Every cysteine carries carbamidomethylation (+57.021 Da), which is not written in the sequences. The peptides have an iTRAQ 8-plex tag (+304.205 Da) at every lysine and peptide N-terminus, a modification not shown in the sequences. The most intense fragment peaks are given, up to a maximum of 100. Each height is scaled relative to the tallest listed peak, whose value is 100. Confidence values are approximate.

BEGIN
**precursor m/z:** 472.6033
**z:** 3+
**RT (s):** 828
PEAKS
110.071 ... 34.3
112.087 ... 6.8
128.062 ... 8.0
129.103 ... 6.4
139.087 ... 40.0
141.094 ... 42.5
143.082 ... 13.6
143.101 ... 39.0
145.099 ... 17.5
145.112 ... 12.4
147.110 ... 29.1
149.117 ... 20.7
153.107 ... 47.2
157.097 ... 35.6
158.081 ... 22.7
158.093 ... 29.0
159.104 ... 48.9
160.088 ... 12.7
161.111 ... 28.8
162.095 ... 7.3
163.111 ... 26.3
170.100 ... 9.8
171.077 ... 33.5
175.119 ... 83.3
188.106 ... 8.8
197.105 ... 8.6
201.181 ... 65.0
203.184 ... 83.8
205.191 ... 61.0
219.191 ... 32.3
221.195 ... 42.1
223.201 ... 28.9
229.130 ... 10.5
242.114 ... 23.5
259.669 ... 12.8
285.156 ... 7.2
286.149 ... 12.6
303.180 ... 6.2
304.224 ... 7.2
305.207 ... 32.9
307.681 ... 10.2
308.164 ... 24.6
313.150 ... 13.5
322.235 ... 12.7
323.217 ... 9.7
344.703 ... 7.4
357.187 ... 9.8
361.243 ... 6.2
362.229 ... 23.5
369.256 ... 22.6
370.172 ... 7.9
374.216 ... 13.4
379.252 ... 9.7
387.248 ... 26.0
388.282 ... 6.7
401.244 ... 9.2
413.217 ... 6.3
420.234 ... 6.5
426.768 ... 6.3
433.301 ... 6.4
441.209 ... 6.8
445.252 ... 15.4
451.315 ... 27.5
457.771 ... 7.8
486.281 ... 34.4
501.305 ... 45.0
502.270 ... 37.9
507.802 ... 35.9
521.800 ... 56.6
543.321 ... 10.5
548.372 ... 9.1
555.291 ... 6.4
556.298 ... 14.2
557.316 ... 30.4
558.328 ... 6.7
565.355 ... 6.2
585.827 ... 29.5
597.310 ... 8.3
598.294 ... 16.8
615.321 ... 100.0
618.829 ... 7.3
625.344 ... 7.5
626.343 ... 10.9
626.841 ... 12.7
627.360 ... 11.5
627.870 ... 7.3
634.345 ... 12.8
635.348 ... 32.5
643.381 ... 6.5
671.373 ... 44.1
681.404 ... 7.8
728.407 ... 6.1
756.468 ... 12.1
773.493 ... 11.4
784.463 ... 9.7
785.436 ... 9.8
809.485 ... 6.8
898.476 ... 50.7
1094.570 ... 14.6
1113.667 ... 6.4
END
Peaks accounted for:
mz,ion
175.12,y1
303.18,y3
374.22,y4
445.25,y5
502.27,y6
615.32,y7
308.16,y7^2+
728.41,y8
785.44,y9
898.48,y10
362.23,b1
259.67,b2^2+
344.70,b4^2+
401.24,b5^2+
457.77,b6^2+
486.28,b7^2+
521.80,b8^2+
557.32,b9^2+
585.83,b10^2+
158.09,y1-17
229.13,y2-17
286.15,y3-17
357.19,y4-17
598.29,y7-17
501.31,b2-17
307.68,b3-17^2+
671.37,b4-17
784.46,b5-17
242.11,int P(ox)GA
313.15,int P(ox)GAA
370.17,int P(ox)GAAG
441.21,int P(ox)GAAGA
112.09,imm R-17
Match: GRP(ox)GLP(ox)GAAGAR
Confidence in the match: 90%
Also possible: nothing close
Elemental formula: C52[13C]7H102N21[15N]O18
Calculated monoisotopic mass: 1414.7948 Da
Precursor mass error: -4.7 ppm
Bond coverage: 11 of 11
Residues the ladder does not order: none

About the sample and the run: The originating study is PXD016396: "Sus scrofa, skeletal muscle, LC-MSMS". Source organism: Sus scrofa domesticus. Proteins were subjected to digestion with trypsin. Fragmentation was carried out by HCD, with Orbitrap Fusion as the instrument.